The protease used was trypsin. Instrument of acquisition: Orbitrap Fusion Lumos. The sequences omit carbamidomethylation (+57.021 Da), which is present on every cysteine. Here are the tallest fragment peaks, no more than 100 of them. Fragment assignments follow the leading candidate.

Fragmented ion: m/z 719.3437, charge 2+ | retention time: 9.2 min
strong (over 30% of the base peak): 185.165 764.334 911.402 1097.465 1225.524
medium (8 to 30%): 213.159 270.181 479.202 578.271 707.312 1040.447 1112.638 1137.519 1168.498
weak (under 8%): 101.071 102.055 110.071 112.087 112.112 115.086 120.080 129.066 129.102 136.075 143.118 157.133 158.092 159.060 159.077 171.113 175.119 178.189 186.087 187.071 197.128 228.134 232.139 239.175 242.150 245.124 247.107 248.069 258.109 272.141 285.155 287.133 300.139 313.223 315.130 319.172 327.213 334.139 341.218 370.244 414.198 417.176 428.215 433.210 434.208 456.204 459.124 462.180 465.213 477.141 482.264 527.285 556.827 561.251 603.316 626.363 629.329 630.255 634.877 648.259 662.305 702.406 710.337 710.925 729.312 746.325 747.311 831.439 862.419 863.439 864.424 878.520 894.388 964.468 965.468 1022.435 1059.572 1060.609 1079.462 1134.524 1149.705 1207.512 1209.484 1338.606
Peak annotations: y1 (175.119), y2 (232.139), y3 (319.172), y4 (479.202), y5 (578.271), y6 (707.312), y7 (764.334), y8 (911.402), y8^2 (456.204), y9 (1040.447), y10 (1097.465), y11 (1168.498), y12 (1225.524), y13 (1338.606), b2 (213.159), b3 (270.181), b4 (341.218), b6 (527.285), y1-17 (158.092), y4-17 (462.180), y7-18 (746.325), y7-17 (747.311), y9-18 (1022.435), y10-18 (1079.462), y12-18 (1207.512), a2 (185.165), a4 (313.223), p-18^2 (710.337), int. GA-28 (101.071), int. GA (129.066), int. IG-28 (143.118), int. GE-28 (159.077), int. IG (171.113), int. GAG (186.087), int. GE (187.071), int. IGA (242.150), int. CS (248.069), int. AGE (258.109), int. GAGE (315.130), int. GEF (334.139), int. FGEV (433.210), Imm-E (102.055), Imm-R-17 (112.087), Imm-F (120.080)
Rank 1: VIGAGEFGEVCSGR, probability 0.99
Mods: only the fixed ones
Elemental formula: C60H96N18O21S
Error: +0.7 ppm
Backbone bonds with an ion: 13 of 13
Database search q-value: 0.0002
Neutral mass: 1436.673 Da